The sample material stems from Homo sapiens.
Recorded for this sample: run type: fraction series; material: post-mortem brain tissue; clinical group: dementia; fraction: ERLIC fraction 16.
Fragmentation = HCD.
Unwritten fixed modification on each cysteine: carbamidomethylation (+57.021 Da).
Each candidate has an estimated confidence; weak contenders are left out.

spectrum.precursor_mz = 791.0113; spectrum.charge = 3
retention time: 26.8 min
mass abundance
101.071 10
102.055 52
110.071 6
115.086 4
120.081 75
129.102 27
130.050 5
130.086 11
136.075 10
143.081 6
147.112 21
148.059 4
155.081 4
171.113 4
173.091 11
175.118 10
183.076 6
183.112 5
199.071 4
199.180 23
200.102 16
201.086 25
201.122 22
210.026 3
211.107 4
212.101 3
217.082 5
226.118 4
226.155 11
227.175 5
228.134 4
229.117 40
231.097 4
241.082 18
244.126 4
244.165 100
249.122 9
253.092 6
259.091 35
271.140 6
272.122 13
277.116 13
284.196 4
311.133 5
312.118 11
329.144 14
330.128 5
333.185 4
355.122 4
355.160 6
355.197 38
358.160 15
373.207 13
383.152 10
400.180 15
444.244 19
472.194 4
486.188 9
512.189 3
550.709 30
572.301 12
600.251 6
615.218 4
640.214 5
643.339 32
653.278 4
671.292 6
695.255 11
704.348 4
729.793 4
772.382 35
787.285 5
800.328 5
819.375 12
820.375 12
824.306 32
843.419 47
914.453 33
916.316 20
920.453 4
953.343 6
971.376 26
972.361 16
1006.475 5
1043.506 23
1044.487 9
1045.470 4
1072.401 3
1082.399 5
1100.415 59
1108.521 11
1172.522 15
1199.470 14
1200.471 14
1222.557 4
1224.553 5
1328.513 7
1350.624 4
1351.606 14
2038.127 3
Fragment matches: 147.112 = y1 +K, 244.165 = y2 +P, 373.207 = y3 +E, 444.244 = y4 +A, 572.301 = y5 +Q, 643.339 = y6 +A, 772.382 = y7 +E, 843.419 = y8 +A, 914.453 = y9 +A, 1043.506 = y10 +E, 1172.522 = y11 +E, 695.255 = b6, 824.306 = b7 +E, 971.376 = b8 +F, 486.188 = b8 2+, 1100.415 = b9 +E, 550.709 = b9 2+, 1199.470 = b10 +V, 600.251 = b10 2+, 1328.513 = b11 +E, 800.328 = b14 2+ +EAA, 129.102 = y1-H2O, 130.086 = y1-NH3, 226.155 = y2-H2O, 355.197 = y3-H2O, 1082.399 = b9-H2O, 115.086 = internal-AA-CO, 143.081 = internal-AA, 173.091 = internal-EA-CO, 183.076 = internal-EA-H2O, 200.102 = internal-AQ, 201.086 = internal-EA, 201.122 = internal-EV-CO, 211.107 = internal-EV-H2O, 229.117 = internal-EV, 231.097 = internal-EE-CO, 241.082 = internal-EE-H2O, 249.122 = internal-EF-CO, 253.092 = internal-HD, 259.091 = internal-EE, 271.140 = internal-AQA, 272.122 = internal-EAA, 277.116 = internal-EF, 311.133 = internal-EAQ-H2O, 312.118 = internal-EEA-H2O, 329.144 = internal-EAQ, 330.128 = internal-EEA, 358.160 = internal-EVE, 400.180 = internal-AEAQ, 101.071 = Q immonium, 102.055 = E immonium, 110.071 = H immonium, 120.081 = F immonium, 1200.471 = b10 13C
Interpretation: SPHDEEEFEVEEAAEAQAEPK
P(correct): 99%
Next best: nothing close
PTMs: none
Formula: C100H147N25O42
Error: -0.6 ppm
Bonds covered: 15 of 20
Organism: Homo sapiens
Observed mass: 2370.012 Da
Residues whose order the peaks leave open: S1-E6